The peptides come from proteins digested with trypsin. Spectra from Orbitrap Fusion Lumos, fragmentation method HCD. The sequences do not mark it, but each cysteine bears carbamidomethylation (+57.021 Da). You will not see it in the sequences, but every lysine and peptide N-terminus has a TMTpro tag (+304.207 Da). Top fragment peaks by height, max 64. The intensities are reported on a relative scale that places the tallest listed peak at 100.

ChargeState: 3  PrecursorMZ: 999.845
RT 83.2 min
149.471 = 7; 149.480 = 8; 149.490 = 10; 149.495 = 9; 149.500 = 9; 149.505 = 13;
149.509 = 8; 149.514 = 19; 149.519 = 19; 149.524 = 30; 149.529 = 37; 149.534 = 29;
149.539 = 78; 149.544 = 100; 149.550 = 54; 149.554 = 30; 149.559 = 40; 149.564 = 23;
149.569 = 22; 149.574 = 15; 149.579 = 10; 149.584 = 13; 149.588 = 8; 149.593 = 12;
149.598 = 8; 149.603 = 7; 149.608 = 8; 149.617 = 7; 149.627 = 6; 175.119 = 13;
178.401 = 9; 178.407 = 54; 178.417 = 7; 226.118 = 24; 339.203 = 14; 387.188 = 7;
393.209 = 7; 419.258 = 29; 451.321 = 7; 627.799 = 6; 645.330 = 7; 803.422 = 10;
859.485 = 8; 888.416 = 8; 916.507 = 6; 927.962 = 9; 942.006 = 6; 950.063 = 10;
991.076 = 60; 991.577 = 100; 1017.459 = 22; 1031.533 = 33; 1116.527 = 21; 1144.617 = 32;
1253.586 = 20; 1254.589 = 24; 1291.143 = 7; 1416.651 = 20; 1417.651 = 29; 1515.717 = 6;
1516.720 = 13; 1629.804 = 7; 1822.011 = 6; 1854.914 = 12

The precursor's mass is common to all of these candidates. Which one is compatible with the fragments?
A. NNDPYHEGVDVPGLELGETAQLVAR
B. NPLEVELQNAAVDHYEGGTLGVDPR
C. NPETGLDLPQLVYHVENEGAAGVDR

The answer is C. Matches among the b and y ions: 2 for A, 2 for B and 13 for C.

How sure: secure, 99%
Peak identities: [(175.119, "y(1) +R"), (645.330, "y(7)"), (888.416, "y(9) +NE"), (1017.459, "y(10) +E"), (1116.527, "y(11) +V"), (1253.586, "y(12) +H"), (1416.651, "y(13) +Y"), (1515.717, "y(14) +V"), (419.258, "b(1) +N"), (803.422, "b(5)"), (916.507, "b(6) +L"), (1031.533, "b(7) +D"), (1144.617, "b(8) +L"), (1254.589, "y(12) iso1"), (1417.651, "y(13) iso1")]